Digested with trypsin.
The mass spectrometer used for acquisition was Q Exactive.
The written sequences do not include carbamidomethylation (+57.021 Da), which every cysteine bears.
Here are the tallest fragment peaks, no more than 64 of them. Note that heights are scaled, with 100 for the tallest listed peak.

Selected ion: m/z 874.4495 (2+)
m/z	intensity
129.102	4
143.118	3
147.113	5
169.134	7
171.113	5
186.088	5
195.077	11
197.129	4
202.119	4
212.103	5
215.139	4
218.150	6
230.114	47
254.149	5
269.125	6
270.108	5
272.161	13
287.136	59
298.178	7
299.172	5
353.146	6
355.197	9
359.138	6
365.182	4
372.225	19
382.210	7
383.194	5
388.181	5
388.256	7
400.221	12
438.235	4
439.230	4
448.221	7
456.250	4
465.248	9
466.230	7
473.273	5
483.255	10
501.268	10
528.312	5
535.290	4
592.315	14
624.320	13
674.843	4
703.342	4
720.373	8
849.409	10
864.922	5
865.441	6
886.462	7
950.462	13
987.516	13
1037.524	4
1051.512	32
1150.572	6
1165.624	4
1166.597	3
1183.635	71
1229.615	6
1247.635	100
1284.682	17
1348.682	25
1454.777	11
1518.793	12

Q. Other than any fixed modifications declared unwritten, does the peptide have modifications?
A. Yes, the following: oxidation on M13.

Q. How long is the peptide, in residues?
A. Peptide length = 17 residues.

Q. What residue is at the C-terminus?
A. Lysine, written K.

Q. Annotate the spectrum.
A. 147.11 is y1 +K | 218.15 is y2 +A | 388.26 is y4 +GL | 535.29 is y5 +M[Oxidation] | 592.32 is y6 +G | 720.37 is y7 +Q | 849.41 is y8 +E | 950.46 is y9 +T | 1051.51 is y10 +T | 1150.57 is y11 +V | 1247.64 is y12 +P | 624.32 is y12++ | 1348.68 is y13 +T | 674.84 is y13++ | 1518.79 is y15 +GL | 230.11 is b2 +TQ | 287.14 is b3 +G | 400.22 is b4 +L | 501.27 is b5 +T | 129.10 is y1-H2O | 528.31 is y6-CH4SO | 703.34 is y7-NH3 | 886.46 is y9-CH4SO | 987.52 is y10-CH4SO | 1183.64 is y12-CH4SO | 1229.62 is y12-H2O | 1284.68 is y13-CH4SO | 212.10 is b2-H2O | 269.13 is b3-H2O | 270.11 is b3-NH3 | 382.21 is b4-H2O | 383.19 is b4-NH3 | 483.26 is b5-H2O | 202.12 is a2 | 372.23 is a4 | 473.27 is a5 | 865.44 is precursor-H2O++ | 143.12 is int(GL-CO) | 169.13 is int(PV-CO) | 171.11 is int(GL) | 186.09 is int(QG) | 197.13 is int(PV) | 215.14 is int(LT) | 254.15 is int(GLT-H2O) | 272.16 is int(GLT) | 298.18 is int(TPV) | 299.17 is int(QGL)

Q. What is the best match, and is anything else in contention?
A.
1. TQGLTPVTTEQGM[Oxidation]GLAK	secure, 99%

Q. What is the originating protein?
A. Uncharacterized protein (FUG_LOCUS431662, A0A2H3FHS0, Gibberella zeae), residues 185 to 201.

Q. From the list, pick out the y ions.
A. y1, y2, y4, y5, y6, y7, y8, y9, y10, y11, y12, y13 and y15.

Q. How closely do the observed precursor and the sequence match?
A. Theory gives m/z 874.4484; the error is then +1.3 ppm.